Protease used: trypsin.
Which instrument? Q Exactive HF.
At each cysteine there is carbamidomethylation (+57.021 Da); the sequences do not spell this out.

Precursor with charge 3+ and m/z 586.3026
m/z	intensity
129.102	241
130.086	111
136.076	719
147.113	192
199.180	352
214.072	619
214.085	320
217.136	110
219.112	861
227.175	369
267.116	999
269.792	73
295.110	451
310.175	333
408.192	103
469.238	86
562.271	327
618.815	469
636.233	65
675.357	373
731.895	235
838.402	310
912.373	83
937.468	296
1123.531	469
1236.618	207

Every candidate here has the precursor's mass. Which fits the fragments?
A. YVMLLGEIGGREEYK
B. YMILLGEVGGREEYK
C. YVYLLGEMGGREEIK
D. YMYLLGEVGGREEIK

Best fit: B

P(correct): 0.99
Peak identities: 129.102 y1-18, 130.086 y1-17, 136.076 Y immonium, 147.113 y1, 199.180 int. IL-28, 227.175 int. IL, 267.116 a2, 295.110 b2, 310.175 y2, 408.192 b3, 469.238 y8^2, 562.271 y10^2, 618.815 y11^2, 675.357 y12^2, 731.895 y13^2, 838.402 y7, 937.468 y8, 1123.531 y10, 1236.618 y11